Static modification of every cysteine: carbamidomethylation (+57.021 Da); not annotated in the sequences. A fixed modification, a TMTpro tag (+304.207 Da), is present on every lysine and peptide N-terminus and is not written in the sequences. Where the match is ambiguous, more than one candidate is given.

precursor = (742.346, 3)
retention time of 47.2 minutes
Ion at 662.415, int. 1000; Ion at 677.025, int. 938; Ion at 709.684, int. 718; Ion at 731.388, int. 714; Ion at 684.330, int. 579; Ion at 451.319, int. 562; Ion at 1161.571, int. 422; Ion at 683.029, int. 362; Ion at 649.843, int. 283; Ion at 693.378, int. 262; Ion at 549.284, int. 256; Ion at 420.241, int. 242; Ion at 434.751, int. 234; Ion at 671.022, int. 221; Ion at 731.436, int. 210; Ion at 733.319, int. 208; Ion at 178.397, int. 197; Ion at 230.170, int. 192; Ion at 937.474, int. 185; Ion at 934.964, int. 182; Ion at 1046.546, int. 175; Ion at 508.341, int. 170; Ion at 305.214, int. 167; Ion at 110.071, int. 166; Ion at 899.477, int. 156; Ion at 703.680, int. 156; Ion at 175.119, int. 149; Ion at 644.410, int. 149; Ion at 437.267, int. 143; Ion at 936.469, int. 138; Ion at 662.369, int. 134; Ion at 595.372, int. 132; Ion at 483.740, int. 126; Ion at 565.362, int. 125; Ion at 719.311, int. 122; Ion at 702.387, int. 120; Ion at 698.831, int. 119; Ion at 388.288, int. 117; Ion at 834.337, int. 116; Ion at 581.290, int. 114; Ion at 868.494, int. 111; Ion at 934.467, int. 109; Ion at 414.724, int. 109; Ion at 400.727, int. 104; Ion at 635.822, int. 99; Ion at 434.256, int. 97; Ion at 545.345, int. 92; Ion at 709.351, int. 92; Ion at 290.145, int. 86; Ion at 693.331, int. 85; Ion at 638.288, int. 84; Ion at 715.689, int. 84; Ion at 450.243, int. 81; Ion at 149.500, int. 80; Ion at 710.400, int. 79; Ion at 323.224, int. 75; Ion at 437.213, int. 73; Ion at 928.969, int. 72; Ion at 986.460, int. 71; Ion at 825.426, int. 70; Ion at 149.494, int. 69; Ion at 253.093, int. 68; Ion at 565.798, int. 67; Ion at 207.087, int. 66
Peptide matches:
- EDLS(+79.97)PAFDHS(+79.97)PNK [firm, 99%]
Modified residues: phosphorylation on S4 and phosphorylation on S10
Calculated mass: 2224.0100 Da
Backbone bonds with an ion: 8 of 12
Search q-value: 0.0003
Source protein: Tyrosine-protein phosphatase non-receptor type 2 (PTPN2, P17706)
Taxon: Homo sapiens
Residues whose order the peaks leave open: P5-D8, H9-S10
Fragment annotation: 451.319 -> y1; 565.362 -> y2; 662.415 -> y3; 483.740 -> y5++; 698.831 -> y9++; 434.256 -> b1; 549.284 -> b2; 662.369 -> b3; 731.436 -> y4-H3PO4; 868.494 -> y5-H3PO4; 434.751 -> y5-H3PO4++; 565.798 -> y7-H3PO4++; 649.843 -> y9-H3PO4++; 731.388 -> b4-H3PO4; 899.477 -> b6-H3PO4; 1046.546 -> b7-H3PO4; 1161.571 -> b8-H3PO4; 733.319 -> b10-H3PO4++; 709.684 -> p-H3PO4+++; 253.093 -> int(DH); 110.071 -> immonium H; 305.214 -> cleaved tag

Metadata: The specimen is from Homo sapiens. Experimental condition: extract: phosphopeptide enrichment (Fe-NTA). enzyme=trypsin. Tandem mass spectra were obtained on Orbitrap Fusion Lumos by means of HCD fragmentation.